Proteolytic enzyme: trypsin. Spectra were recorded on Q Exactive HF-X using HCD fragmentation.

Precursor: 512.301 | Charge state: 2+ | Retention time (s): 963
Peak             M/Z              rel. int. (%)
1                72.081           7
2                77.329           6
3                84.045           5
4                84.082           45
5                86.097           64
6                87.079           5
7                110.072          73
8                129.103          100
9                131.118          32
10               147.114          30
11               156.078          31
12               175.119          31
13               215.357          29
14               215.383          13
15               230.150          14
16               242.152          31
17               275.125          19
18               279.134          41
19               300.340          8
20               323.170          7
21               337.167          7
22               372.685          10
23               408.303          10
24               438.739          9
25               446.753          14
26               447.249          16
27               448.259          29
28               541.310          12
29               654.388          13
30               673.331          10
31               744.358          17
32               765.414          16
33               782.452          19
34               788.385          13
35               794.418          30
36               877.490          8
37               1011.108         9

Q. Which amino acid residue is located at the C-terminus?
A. Lysine, K.

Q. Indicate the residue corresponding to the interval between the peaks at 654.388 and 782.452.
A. The difference is 128.064, which corresponds to glutamine (Q), residue mass 128.059.

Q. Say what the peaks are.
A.
147.114  y1
541.310  y4
654.388  y5
782.452  y6
242.152  b2
877.490  b7
129.103  y1-H2O
765.414  y6-NH3
446.753  y7-H2O^2
447.249  y7-NH3^2
84.045  imm(E-H2O)
84.082  imm(K-NH3)
86.097  imm(L/I)
110.072  imm(H)

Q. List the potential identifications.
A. LQQLHKEK, 98%